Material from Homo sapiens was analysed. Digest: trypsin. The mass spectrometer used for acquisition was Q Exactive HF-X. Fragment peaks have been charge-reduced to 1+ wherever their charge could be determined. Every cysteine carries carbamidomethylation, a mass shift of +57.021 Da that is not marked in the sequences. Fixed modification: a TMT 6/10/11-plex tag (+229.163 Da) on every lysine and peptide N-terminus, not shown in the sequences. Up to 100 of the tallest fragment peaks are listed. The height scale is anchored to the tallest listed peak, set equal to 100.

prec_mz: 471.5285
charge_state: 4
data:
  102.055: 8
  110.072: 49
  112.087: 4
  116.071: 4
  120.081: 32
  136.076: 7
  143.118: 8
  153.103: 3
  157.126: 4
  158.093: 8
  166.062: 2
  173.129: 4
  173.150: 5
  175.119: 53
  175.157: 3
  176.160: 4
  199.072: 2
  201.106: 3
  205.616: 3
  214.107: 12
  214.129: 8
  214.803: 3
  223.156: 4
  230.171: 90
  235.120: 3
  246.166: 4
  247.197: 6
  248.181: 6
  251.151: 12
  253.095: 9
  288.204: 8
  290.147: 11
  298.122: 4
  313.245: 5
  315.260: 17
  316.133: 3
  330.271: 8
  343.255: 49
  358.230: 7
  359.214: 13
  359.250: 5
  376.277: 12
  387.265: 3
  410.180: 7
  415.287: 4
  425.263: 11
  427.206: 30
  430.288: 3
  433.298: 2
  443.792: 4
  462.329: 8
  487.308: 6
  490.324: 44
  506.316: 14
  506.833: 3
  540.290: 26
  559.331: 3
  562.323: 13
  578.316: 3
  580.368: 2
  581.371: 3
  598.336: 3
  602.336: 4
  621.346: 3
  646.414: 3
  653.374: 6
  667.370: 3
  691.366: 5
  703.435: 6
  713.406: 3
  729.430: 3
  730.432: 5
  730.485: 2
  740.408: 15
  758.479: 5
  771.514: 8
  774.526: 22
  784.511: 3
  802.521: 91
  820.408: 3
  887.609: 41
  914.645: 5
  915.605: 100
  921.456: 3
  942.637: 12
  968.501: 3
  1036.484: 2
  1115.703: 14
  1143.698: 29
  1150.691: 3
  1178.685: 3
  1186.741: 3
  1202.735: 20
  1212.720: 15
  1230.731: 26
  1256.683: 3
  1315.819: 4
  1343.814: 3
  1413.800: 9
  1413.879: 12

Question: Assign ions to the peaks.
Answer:
Imm-H	110.07
Imm-R-NH3	112.09
y1-NH3	158.09
y1	175.12
y3++	214.11
LH-CO internal	223.16
tag ion	230.17
LH internal	251.15
HD internal	253.10
y2	290.15
PMS-H2O internal	298.12
PMS internal	316.13
b1	358.23
y3-NH3	410.18
y3	427.21
b5++	506.83
y4	540.29
y5	653.37
y6	740.41
a3	774.53
b3-H2O	784.51
b3	802.52
a4	887.61
b4	915.61
y8	968.50
a6	1115.70
b6	1143.70
a7	1202.74
b7-H2O	1212.72
b7	1230.73
a8	1315.82
b8	1343.81

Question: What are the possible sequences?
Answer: QSKLPMSLLHDR
Confidence: 0.99
Could also be: nothing close

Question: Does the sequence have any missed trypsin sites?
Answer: 1 missed: after K3.

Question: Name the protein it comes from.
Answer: Nucleolar GTP-binding protein 2 (GNL2, Q13823), residues 113 to 124.

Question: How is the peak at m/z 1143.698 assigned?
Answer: At m/z 1143.698 the ion is b6, which denotes the first 6 residues (QSKLPM), charge 1+.

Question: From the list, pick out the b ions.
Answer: b1, b3, b4, b5, b6, b7 and b8.